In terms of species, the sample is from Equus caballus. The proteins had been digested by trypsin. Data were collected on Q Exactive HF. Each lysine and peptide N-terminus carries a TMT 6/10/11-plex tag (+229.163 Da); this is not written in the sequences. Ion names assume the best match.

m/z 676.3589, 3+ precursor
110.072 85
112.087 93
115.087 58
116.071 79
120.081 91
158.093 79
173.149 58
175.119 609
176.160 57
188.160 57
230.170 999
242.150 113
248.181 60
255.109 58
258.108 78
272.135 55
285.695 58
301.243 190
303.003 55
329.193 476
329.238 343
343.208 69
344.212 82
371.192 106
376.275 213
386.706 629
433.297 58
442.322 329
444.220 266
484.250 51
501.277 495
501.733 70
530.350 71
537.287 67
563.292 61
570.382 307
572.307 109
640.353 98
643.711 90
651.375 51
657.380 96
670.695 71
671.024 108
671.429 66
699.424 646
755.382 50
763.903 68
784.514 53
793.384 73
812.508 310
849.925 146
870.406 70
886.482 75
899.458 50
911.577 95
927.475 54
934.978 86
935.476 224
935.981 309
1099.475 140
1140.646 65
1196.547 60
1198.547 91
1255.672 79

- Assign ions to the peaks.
  112.087 = imm(R-NH3), 158.093 = y1-NH3, 175.119 = y1, 230.170 = cleaved tag, 242.150 = LQ internal, 258.108 = QE internal, 272.135 = DR internal, 301.243 = a1, 329.193 = y6++, 329.238 = b1, 371.192 = LQE internal, 386.706 = y7++, 442.322 = b2, 444.220 = y8++, 484.250 = y5-NH3, 501.277 = y5, 501.733 = y9++, 570.382 = b3, 640.353 = y6-NH3, 657.380 = y6, 671.429 = a4, 699.424 = b4, 755.382 = y7-NH3, 763.903 = b11++, 784.514 = a5, 793.384 = y14++, 812.508 = b5, 849.925 = y15++, 870.406 = y8-NH3, 911.577 = b6, 1099.475 = y10-NH3, 1140.646 = b8, 1198.547 = y11-NH3, 1255.672 = b9

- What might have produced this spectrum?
  VLQELVNDDDRPAGTR, probability 0.99

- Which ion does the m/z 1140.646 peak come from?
  At m/z 1140.646: b8, corresponding to the first 8 residues (VLQELVND), charge 1+.

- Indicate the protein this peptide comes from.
  PDZ and LIM domain protein 3 (PDLIM3, A0A3Q2I6V4), residues 207 to 222.

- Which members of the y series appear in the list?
  y1, y5, y6, y7, y8, y9, y14 and y15.

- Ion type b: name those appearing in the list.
  b1, b2, b3, b4, b5, b6, b8, b9 and b11.